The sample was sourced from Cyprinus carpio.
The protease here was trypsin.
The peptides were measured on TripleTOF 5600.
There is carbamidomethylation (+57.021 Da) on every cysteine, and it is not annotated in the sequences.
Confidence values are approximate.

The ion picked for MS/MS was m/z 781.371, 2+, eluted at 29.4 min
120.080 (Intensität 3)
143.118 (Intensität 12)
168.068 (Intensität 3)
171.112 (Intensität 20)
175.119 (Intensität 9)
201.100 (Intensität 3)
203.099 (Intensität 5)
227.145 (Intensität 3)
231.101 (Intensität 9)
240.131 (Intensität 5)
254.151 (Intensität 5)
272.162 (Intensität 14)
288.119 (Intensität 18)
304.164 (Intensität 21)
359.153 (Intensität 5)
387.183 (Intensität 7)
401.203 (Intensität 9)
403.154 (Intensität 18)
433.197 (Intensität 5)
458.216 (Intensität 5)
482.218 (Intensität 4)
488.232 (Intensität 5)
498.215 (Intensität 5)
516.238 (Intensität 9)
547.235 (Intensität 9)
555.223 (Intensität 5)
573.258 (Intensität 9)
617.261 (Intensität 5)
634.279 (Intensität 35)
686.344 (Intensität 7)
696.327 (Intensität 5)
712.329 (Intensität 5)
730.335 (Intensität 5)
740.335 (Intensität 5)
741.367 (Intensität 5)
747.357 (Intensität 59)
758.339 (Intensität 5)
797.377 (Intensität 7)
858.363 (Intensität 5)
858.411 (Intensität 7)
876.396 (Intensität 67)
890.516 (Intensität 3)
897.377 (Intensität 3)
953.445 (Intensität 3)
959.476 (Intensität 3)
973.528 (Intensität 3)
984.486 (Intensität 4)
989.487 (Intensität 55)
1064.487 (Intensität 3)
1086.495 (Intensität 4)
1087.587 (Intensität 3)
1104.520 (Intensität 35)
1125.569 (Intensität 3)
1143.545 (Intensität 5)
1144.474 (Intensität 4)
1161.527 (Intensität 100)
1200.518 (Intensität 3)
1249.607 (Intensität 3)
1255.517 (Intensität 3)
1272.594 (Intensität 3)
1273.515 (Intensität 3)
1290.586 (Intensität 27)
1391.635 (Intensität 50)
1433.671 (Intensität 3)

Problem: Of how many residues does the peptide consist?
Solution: 14 amino acid residues.

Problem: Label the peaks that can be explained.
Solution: 175.12: y1+ +R; 304.16: y2+ +E; 433.20: y3+ +E; 634.28: y5+ +SN; 747.36: y6+ +L; 876.40: y7+ +E; 989.49: y8+ +I; 1104.52: y9+ +D; 1161.53: y10+ +G; 1290.59: y11+ +E; 1391.64: y12+ +T; 696.33: y12++; 171.11: b2+ +AV; 272.16: b3+ +T; 401.20: b4+ +E; 458.22: b5+ +G; 573.26: b6+ +D; 686.34: b7+ +I; 617.26: y5-NH3+; 730.34: y6-NH3+; 858.41: y7-H2O+; 1086.50: y9-H2O+; 1143.55: y10-H2O+; 1272.59: y11-H2O+; 254.15: b3-H2O+; 797.38: b8-H2O+; 143.12: a2+; 288.12: internal-TEG

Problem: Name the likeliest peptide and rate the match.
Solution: AVTEGDIELSNEER, probability 0.99

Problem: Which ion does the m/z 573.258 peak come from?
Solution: The ion observed at m/z 573.258 is b6+. It represents the first 6 residues (AVTEGD), charge 1+.

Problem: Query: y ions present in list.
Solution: y1, y2, y3, y5, y6, y7, y8, y9, y10, y11 and y12.

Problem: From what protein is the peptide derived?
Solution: Tyrosine 3-monooxygenase/tryptophan 5-monooxygenase activation protein, beta polypeptide like (A0A8C1NZE4), residues 28 to 41; it is shared, with other genes numbering 1.

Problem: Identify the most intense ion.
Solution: m/z 1161.527: y10+, the last 10 residues (GDIELSNEER), charge 1+.